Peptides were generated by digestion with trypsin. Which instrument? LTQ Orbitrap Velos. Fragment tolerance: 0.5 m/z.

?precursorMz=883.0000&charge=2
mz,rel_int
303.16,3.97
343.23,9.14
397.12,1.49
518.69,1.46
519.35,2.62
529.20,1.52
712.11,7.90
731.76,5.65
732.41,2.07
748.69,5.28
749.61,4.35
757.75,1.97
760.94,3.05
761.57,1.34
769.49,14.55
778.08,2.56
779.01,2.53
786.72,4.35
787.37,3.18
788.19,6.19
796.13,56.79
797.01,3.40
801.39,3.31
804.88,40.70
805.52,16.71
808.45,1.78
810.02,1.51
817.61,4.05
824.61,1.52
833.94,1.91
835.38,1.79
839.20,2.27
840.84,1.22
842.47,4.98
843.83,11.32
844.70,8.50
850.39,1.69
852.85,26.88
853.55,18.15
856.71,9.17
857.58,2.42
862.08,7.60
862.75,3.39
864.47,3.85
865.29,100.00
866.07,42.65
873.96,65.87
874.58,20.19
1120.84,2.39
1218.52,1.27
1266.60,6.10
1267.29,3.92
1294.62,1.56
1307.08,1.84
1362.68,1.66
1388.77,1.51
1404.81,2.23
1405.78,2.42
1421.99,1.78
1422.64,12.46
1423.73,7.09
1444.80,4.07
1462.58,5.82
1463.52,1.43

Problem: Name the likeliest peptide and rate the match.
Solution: RADKKPARGQKPEQR
Confidence: almost certain, 99%

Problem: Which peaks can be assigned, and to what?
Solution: prec-H2O²⁺ at 873.96 | b14²⁺ or y14-H2O²⁺ at 796.13 | y14²⁺ at 804.88 | y13²⁺ at 769.49 | y12 at 1422.64 | b3 at 343.23 | y12²⁺ at 712.11 | y12 13C at 1423.73 | b13 at 1462.58 | y7 at 842.47 | b13-H2O at 1444.80 | y2 at 303.16 | y12-NH3 at 1405.78 | y12-H2O at 1404.81 | y4 at 529.20 | b13 13C at 1463.52

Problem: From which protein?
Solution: Histone H1.10 (H1-10, Q92522), residues 156 to 170.

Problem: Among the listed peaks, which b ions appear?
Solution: b3 and b13.

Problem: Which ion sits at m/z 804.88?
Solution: Assignment for m/z 804.88: y14²⁺, i.e. the last 14 residues (ADKKPARGQKPEQR), charge 2+.

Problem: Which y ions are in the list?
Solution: y2, y4, y7, y12, y13 and y14.